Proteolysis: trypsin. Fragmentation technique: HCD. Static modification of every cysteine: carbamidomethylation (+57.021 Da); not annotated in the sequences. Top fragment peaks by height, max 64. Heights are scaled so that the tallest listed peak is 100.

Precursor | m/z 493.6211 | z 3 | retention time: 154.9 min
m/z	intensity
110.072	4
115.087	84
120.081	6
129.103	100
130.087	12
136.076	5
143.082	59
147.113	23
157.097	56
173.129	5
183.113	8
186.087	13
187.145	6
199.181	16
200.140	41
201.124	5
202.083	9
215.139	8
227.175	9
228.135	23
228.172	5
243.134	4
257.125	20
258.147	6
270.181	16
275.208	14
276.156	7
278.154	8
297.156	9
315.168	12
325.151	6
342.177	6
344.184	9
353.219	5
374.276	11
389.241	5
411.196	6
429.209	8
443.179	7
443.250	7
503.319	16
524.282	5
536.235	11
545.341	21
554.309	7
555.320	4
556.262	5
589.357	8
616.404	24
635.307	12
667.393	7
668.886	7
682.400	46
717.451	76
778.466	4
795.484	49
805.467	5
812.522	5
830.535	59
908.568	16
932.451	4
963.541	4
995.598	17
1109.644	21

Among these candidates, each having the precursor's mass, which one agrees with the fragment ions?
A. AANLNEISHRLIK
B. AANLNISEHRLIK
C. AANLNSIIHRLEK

The answer is AANLNSIIHRLEK, option C. b and y ion matches: 8 for A, 9 for B and 13 for C.

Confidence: 99%
Peak annotations: 129.103 (y1-H2O), 115.087 (a2), 143.082 (b2), 795.484 (y6), 682.400 (y5), 147.113 (y1), 1109.644 (y9), 545.341 (y4), 257.125 (b3), 995.598 (y8), 908.568 (y7), 315.168 (internal LNS), 130.087 (y1-NH3), 297.156 (internal LNS-H2O), 429.209 (internal NLNS), 668.886 (y11++), 276.156 (y2), 258.147 (y2-H2O), 342.177 (internal NLN), 389.241 (y3), 555.320 (y9++), 110.072 (imm(H))